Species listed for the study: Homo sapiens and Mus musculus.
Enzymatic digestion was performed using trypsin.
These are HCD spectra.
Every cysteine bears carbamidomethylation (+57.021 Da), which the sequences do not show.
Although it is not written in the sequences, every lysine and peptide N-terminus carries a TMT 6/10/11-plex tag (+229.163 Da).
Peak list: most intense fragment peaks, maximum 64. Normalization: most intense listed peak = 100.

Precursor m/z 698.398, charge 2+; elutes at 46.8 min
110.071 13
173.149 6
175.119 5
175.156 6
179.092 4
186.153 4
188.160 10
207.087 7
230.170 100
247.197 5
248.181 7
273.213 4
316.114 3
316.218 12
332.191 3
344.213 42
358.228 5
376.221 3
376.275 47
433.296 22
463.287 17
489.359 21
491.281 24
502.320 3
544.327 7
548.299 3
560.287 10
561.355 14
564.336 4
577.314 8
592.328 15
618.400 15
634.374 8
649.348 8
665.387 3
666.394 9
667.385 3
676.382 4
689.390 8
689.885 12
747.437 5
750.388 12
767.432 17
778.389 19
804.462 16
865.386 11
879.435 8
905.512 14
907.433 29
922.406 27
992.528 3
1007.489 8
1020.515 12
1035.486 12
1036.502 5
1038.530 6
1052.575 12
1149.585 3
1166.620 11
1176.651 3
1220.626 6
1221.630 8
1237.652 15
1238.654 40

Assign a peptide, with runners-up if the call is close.
NFTGEEIK
Certainty: 99%
Also possible: nothing close

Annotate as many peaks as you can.
230.170 (intact tag); 316.114 (internal-GEE); 316.218 (a1); 344.213 (b1); 376.275 (y1); 463.287 (a2); 489.359 (y2); 491.281 (b2); 564.336 (a3); 592.328 (b3); 618.400 (y3); 649.348 (b4); 689.390 (prec-H2O++); 689.885 (prec-NH3++); 747.437 (y4); 778.389 (b5); 804.462 (y5); 879.435 (a6); 905.512 (y6); 907.433 (b6); 992.528 (a7); 1020.515 (b7); 1052.575 (y7)

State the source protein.
Ornithine transcarbamylase, mitochondrial (OTC, P00480, Homo sapiens), residues 47 to 54.